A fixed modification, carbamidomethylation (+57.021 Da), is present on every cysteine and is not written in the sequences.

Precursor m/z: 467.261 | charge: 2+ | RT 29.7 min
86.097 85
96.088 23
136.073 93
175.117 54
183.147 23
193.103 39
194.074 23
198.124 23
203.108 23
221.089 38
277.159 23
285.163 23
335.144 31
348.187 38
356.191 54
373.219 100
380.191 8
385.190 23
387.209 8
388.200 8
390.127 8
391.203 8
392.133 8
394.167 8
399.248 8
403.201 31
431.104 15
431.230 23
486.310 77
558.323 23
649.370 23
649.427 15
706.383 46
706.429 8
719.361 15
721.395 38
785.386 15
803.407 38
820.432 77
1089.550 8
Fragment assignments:
* 175.117 = y1 +R
* 373.219 = y3 +PT
* 486.310 = y4 +L
* 649.370 = y5 +Y
* 706.383 = y6 +G
* 820.432 = y7 +N
* 285.163 = b3 +LNG
* 356.191 = y3-NH3
* 803.407 = y7-NH3
* 221.089 = int. GY
* 277.159 = int. YL
* 431.230 = int. GYLP
* 86.097 = imm L/I
* 136.073 = imm Y
Candidate: LNGYLPTR
P(correct): 99%
PTMs: none; Chemical formula: C42H68N12O12; Explained intensity: 61%; Cleavages seen: 6 of 7; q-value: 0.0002; Residues the ladder does not order: P6-T7

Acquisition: Phosphoproteomic-style LC-MS/MS runs of what is probably Klebsiella pneumoniae, with peptides enriched by hydroxy acid-modified metal oxide chromatography (HAMMOC). Runs include enriched samples, a precipitate fraction and a magA-labelled sample set, each in duplicate. Cleavage enzyme: trypsin.